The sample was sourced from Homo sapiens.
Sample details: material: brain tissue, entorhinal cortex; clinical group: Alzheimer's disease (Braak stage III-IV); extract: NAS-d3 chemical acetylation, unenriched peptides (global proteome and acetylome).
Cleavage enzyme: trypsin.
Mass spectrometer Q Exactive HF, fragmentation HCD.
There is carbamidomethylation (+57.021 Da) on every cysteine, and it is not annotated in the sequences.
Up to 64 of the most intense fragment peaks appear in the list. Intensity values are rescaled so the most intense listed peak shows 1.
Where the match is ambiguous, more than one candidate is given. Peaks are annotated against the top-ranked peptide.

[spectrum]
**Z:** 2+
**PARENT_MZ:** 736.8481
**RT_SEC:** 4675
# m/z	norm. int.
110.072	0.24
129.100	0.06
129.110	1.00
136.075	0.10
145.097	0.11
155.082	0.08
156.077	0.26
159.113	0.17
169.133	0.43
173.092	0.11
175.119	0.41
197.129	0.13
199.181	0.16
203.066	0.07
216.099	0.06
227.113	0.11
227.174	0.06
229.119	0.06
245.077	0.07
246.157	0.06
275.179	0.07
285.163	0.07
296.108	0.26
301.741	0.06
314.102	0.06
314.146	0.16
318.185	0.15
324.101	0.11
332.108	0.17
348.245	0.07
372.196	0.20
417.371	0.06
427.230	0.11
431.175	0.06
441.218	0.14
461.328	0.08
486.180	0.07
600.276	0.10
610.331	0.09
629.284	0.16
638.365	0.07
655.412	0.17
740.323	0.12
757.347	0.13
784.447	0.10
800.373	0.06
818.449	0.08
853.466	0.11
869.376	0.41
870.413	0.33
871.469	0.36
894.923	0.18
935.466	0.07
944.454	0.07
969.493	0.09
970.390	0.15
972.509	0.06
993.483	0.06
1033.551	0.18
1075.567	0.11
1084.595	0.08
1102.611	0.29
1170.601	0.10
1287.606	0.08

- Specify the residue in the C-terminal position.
  Residue: histidine (H).

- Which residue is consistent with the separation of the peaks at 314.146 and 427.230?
  Peak-to-peak difference 113.084; matches leucine or isoleucine (L/I), residue mass 113.084.

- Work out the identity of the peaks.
  156.077 → y1 +H
227.113 → y2 +A
314.146 → y3 +S
427.230 → y4 +L
629.284 → y6 +SD
757.347 → y7 +Q
969.493 → y9 +VL
173.092 → b2 +AT
740.323 → y7-NH3
155.082 → b2-H2O
486.180 → b5-H2O
145.097 → a2
110.072 → imm H

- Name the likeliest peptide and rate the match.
  1. ATSDEVLQSDLSAH: high, 99%

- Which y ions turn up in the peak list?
  y1, y2, y3, y4, y6, y7 and y9.

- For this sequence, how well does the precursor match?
  The m/z calculates to 736.8468, so the error is +1.8 ppm.

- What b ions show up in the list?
  b2.